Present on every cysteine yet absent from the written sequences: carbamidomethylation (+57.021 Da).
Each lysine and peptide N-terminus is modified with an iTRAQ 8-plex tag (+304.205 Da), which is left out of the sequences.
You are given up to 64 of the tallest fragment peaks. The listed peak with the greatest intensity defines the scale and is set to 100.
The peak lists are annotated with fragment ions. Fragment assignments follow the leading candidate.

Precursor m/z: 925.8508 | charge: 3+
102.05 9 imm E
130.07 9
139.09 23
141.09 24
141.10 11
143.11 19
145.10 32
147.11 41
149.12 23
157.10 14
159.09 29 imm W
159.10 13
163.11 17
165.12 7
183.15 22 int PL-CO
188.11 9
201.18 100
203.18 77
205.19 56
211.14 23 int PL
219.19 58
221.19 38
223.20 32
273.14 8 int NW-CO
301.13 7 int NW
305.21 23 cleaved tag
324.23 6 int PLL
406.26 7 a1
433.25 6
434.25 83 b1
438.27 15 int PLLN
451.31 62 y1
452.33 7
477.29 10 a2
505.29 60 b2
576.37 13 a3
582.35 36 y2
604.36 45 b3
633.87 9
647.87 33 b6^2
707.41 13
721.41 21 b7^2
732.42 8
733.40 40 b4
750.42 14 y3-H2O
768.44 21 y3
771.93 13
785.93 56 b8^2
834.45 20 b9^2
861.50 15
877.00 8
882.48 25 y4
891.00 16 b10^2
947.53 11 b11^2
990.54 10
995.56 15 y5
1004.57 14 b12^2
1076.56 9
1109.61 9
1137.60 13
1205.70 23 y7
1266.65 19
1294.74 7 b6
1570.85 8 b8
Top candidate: EAVEKEFEPLLNWMK
Reliability: 0.99
Modifications: only the fixed ones | Formula: C107[13C]21H203N28[15N]3O34S | Calculated mass: 2774.5445 Da | Matched intensity: 51% | Cleavages seen: 13 of 14

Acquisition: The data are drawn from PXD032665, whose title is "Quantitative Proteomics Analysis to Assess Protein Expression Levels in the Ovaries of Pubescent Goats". The origin of the sample is Capra hircus. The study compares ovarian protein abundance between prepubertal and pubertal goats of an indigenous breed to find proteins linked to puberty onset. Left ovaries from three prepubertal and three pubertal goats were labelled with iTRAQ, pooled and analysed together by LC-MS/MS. Sample details: strain: Anhui white goat; material: ovary; itraq mix: prepubertal and pubertal ovaries. The digest was prepared with trypsin. Instrument | Q Exactive HF.